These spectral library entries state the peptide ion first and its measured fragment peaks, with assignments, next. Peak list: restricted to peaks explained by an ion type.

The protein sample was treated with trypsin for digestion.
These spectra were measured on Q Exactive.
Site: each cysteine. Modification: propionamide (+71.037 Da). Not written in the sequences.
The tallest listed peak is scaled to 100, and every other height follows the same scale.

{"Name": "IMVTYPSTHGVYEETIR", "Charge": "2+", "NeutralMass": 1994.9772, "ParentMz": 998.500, "peakList": [[110.072, 5, "imm. H"], [136.076, 8, "imm. Y"], [175.119, 14, "y1+"], [201.124, 7, "int(VT)"], [215.139, 7, "int(TI)"], [217.137, 26, "a2+"], [245.132, 44, "b2+"], [344.201, 11, "b3+"], [427.239, 18, "b4-H2O+"], [445.249, 10, "b4+"], [518.295, 7, "y4+"], [552.280, 7, "y9++"], [694.845, 41, "y12++"], [776.379, 15, "y13++"], [810.399, 9, "y6+"], [826.902, 6, "y14++"], [876.435, 7, "y15++"], [966.492, 23, "y8+"], [1103.548, 16, "y9+"], [1204.598, 6, "y10+"], [1291.628, 12, "y11+"], [1371.663, 6, "y12-NH3+"], [1388.684, 100, "y12+"], [1551.752, 12, "y13+"], [1652.797, 11, "y14+"]]}
Estimated confidence: high